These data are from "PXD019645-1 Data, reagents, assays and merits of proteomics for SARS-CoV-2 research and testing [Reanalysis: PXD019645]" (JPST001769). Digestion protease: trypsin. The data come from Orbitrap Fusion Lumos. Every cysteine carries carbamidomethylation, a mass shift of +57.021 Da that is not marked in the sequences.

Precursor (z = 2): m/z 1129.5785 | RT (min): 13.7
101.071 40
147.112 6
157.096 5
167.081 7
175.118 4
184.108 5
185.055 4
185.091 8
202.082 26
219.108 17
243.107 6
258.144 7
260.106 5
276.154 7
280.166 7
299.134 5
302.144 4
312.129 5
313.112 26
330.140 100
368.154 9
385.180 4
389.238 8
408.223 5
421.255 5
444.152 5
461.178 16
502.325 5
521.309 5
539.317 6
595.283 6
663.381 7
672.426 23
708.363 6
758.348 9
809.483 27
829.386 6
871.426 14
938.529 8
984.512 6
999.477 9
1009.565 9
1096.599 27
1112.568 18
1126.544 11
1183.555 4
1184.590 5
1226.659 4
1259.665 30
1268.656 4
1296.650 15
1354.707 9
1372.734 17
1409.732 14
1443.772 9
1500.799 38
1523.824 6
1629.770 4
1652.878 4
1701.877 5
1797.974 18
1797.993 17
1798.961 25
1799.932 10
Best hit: SNQMPSLGALYSAEHGLLLEK
How sure: 99%
PTMs: none; Elemental formula: C99H160N26O32S; Mass error: +0.5 ppm; Share of listed intensity explained: 67%; Bonds covered: 16 of 20; Precursor neutral mass: 2257.142 Da; Order taken from the database: S1-N2, P5-L7, G16-L17
Peak assignments: 147.112 y1, 276.154 y2, 389.238 y3, 502.325 y4, 672.426 y6, 809.483 y7, 938.529 y8, 1009.565 y9, 1096.599 y10, 1259.665 y11, 1372.734 y12, 1443.772 y13, 1500.799 y14, 1797.974 y17, 202.082 b2, 330.140 b3, 461.178 b4, 758.348 b7, 999.477 b10, 258.144 y2-H2O, 185.055 b2-NH3, 312.129 b3-H2O, 313.112 b3-NH3, 444.152 b4-NH3, 302.144 a3, 157.096 internal-PS-CO, 167.081 internal-PS-H2O, 185.091 internal-PS, 243.107 internal-NQ, 260.106 internal-QM, 421.255 internal-HGLL, 539.317 internal-PSLGAL, 101.071 imm Q